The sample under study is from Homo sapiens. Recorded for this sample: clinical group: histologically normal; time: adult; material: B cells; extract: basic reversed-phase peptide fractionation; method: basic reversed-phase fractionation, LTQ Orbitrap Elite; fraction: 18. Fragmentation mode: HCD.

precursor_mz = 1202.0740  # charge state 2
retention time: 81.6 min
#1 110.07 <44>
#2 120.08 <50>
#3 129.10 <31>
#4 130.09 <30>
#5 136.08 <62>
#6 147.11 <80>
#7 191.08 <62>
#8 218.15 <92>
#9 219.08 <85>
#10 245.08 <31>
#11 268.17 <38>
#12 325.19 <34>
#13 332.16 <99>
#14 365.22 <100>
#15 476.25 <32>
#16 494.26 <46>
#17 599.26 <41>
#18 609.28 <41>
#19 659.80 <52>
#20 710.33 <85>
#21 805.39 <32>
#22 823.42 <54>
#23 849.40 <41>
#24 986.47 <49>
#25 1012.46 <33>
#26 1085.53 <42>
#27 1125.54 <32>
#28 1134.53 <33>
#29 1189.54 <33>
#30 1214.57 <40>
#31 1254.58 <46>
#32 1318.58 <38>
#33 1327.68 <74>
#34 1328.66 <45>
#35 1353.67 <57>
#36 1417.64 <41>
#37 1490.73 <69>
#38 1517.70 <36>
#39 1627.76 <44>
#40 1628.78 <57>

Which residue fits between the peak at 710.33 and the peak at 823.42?
Observed 113.09, residue mass 113.08, matched to leucine or isoleucine (L/I).

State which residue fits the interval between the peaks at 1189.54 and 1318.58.
A difference of 129.04 is observed; it matches glutamate (E), residue mass 129.04.

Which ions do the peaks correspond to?
365.22 = y_3, 332.16 = b_3, 218.15 = y_2, 219.08 = b_2, 710.33 = y_6, 147.11 = y_1, 1327.68 = y_11, 1490.73 = y_12, 136.08 = Imm-Y, 191.08 = a_2, 1353.67 = b_12-CH4SO, 823.42 = y_7, 659.80 = b_11++, 120.08 = Imm-F, 986.47 = y_8, 494.26 = y_4, 110.07 = Imm-H, 1085.53 = y_9, 609.28 = y_5, 849.40 = b_8-CH4SO, 1417.64 = b_12, 599.26 = b_6-CH4SO, 1214.57 = y_10, 268.17 = b_3-CH4SO, 1318.58 = b_11, 1189.54 = b_10, 476.25 = y_4-H2O, 805.39 = y_13-H2O++, 245.08 = DE internal, 129.10 = y_1-H2O, 130.09 = y_1-NH3

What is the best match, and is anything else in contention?
M(ox)AISDELHYLEVYLTDEFAK (0.99)

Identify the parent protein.
Vacuolar protein sorting-associated protein 35 (VPS35, Q96QK1), residues 68 to 87.